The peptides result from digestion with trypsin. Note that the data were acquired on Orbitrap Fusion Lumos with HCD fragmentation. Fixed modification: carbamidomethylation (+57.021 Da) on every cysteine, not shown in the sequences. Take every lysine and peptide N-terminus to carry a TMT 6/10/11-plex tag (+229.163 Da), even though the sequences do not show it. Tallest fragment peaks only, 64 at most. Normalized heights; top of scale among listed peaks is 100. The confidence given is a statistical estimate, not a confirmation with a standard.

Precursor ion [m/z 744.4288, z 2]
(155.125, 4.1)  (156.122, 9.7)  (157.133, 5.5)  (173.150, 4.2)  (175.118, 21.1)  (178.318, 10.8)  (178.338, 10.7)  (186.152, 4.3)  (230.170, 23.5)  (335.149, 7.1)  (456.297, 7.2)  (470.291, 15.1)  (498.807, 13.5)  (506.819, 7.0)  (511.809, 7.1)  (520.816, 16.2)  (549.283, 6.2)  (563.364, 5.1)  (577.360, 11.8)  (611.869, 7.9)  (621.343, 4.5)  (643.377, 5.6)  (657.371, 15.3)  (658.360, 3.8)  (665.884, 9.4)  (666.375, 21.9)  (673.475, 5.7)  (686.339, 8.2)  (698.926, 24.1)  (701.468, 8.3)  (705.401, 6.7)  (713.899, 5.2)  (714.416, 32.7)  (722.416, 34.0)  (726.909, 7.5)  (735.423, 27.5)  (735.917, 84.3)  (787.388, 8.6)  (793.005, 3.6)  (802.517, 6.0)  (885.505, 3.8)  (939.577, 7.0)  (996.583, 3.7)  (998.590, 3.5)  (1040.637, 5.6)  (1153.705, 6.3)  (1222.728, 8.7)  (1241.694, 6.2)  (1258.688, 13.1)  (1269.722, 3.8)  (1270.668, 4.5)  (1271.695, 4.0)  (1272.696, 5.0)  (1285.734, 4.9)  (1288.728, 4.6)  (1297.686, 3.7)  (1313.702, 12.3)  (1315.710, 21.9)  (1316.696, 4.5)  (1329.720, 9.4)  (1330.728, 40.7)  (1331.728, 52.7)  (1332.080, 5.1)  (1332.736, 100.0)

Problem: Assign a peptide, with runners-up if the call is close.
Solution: NKTHTLCR (0.99)

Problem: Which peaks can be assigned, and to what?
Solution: 175.118 -> y1, 230.170 -> intact tag, 335.149 -> y2, 470.291 -> b4^2, 511.809 -> b5-H2O^2, 520.816 -> b5^2, 549.283 -> y4, 577.360 -> b6^2, 657.371 -> b7^2, 673.475 -> a2, 686.339 -> y5, 701.468 -> b2, 735.423 -> precursor-H2O^2, 735.917 -> precursor-NH3^2, 787.388 -> y6, 802.517 -> b3, 939.577 -> b4, 1040.637 -> b5, 1153.705 -> b6

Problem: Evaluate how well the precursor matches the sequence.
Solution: Computed m/z 744.4295, giving -0.9 ppm error.